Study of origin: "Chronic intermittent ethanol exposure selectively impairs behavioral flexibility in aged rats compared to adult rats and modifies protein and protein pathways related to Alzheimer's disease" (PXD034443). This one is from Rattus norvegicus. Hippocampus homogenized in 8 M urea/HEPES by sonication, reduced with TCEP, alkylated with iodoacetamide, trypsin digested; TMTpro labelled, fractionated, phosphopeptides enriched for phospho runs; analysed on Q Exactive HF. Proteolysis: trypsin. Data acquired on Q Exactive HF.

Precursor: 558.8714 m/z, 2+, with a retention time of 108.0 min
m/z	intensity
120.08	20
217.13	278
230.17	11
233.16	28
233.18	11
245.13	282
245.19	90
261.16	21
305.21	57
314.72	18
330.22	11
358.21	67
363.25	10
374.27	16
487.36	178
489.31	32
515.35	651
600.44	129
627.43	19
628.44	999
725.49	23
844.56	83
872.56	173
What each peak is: 245.19 is y2 | 489.31 is y4 | 515.35 is b2 | 628.44 is b3 | 725.49 is b4 | 872.56 is b5 | 374.27 is a1 | 487.36 is a2 | 600.44 is a3 | 844.56 is a5 | 217.13 is internal PF-CO | 233.16 is internal FL-CO | 245.13 is internal PF | 261.16 is internal FL | 358.21 is internal IPF | 120.08 is imm. F | 305.21 is cleaved tag
Call: [TMTpro]-PIIPFLL
Conf.: fairly confident
Modifications: a TMTpro tag on the N-terminus | Matched intensity: 98% | Bonds covered: 4 of 6 | Measured neutral mass: 1115.728 Da | Peptide ends: one end was not made by the enzyme